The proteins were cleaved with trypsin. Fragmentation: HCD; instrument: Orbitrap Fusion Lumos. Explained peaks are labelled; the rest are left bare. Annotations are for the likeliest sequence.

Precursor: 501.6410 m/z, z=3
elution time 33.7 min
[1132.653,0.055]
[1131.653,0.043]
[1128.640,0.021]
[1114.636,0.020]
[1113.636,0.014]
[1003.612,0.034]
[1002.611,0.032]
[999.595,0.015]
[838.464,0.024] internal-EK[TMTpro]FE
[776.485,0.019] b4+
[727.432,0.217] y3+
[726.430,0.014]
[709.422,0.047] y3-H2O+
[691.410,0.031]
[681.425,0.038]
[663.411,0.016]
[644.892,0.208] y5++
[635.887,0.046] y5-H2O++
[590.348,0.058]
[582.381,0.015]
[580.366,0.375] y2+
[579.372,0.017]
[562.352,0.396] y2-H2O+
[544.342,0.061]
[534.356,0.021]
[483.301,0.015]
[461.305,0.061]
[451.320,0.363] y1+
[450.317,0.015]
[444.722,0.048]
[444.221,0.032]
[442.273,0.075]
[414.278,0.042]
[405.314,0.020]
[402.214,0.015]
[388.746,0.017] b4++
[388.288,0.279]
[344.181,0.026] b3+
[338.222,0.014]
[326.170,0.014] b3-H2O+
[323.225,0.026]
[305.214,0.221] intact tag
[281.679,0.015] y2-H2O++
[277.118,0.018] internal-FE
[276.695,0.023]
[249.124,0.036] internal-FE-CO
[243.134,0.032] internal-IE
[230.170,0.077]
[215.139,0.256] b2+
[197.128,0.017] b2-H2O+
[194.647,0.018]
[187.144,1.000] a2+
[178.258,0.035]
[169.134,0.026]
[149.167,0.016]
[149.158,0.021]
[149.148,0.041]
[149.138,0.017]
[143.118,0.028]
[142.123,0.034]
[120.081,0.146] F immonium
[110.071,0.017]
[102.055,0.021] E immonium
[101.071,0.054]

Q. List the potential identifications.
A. TIEK[TMTpro]FEK[TMTpro] [very strong, 98%]

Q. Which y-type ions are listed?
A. y1, y2, y3 and y5.

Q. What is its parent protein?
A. Elongation factor 1-alpha 1 (Eef1a1, P10126), residues 38 to 44 (shared; other genes: 1).

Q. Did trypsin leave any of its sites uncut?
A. 1, located after K4.